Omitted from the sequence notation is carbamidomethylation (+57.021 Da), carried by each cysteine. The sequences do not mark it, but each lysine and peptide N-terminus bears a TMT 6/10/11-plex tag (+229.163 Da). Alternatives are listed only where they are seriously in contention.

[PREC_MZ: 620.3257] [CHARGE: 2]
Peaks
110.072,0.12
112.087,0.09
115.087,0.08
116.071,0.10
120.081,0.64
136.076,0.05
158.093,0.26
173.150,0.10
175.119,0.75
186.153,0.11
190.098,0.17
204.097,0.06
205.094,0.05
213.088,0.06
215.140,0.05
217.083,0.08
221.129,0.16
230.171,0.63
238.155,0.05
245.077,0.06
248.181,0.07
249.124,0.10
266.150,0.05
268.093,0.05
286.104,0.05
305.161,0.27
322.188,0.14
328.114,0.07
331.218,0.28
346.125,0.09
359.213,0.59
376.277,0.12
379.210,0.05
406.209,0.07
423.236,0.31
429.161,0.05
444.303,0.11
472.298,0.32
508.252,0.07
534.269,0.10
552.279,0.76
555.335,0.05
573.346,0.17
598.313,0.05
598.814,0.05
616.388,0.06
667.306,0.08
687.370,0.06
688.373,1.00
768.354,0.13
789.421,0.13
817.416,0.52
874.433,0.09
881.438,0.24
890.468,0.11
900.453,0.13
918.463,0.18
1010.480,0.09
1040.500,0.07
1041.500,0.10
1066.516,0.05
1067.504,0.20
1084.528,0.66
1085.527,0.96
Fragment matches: 175.12 (y(1)) | 322.19 (y(2)) | 423.24 (y(3)) | 552.28 (y(4)) | 768.35 (y(6)) | 881.44 (y(7)) | 359.21 (b(1)) | 472.30 (b(2)) | 688.37 (b(4)) | 817.42 (b(5)) | 918.46 (b(6)) | 158.09 (y(1)-NH3) | 305.16 (y(2)-NH3) | 406.21 (y(3)-NH3) | 534.27 (y(4)-H2O) | 900.45 (b(6)-H2O) | 331.22 (a(1)) | 444.30 (a(2)) | 789.42 (a(5)) | 890.47 (a(6)) | 217.08 (SE internal) | 221.13 (TF-CO internal) | 249.12 (TF internal) | 328.11 (SEE-H2O internal) | 346.13 (SEE internal) | 112.09 (imm. R-NH3) | 120.08 (imm. F) | 230.17 (cleaved tag)
Leading candidate: Q[Deamidated]ISEETFR
Probability: 99%
Modified residues: deamidation on Q1
Precursor error: +1.8 ppm
Matched intensity: 66%

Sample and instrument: The sample material stems from Mus musculus. Experimental condition: strain: C57BL/6J; material: pancreatic islets.